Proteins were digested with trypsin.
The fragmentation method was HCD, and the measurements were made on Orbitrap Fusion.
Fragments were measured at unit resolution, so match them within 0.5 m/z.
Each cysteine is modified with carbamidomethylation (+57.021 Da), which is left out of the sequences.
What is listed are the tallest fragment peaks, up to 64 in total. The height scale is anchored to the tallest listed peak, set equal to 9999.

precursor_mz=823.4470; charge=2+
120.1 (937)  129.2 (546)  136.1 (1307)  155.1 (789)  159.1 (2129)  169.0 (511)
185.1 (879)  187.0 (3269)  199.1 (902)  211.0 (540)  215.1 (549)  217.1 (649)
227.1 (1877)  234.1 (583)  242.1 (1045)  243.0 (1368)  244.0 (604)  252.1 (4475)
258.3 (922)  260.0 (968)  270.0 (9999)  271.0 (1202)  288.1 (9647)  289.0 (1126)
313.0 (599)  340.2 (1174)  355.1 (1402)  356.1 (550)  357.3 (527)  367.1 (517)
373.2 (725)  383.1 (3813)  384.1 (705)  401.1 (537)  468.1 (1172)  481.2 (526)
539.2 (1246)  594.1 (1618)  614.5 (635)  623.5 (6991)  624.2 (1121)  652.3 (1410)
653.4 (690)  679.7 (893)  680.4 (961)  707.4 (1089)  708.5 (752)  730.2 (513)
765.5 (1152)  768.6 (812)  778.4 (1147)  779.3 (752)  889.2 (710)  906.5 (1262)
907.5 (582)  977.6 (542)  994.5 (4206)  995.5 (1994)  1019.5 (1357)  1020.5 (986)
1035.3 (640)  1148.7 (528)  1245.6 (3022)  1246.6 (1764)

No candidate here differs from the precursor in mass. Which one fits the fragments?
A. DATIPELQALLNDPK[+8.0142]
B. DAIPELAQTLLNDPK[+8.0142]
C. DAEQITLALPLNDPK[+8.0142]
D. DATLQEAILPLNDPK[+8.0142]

DATIPELQALLNDPK[+8.0142], choice A. For the b and y ions, the match counts are 18 for A, 9 for B, 8 for C and 13 for D.

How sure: 0.99
Fragment annotation: 155.1: y_1; 159.1: a_2; 169.0: b_2-H2O; 187.0: b_2; 234.1: y_2-H2O; 252.1: y_2; 260.0: a_3; 270.0: b_3-H2O; 288.1: b_3; 367.1: y_3; 373.2: a_4; 383.1: b_4-H2O; 401.1: b_4; 481.2: y_4; 614.5: y_11-H2O++; 623.5: y_11++; 707.4: y_6; 778.4: y_7; 779.3: y_7 13C; 906.5: y_8; 907.5: y_8 13C; 1019.5: y_9; 1020.5: y_9 13C; 1245.6: y_11; 1246.6: y_11 13C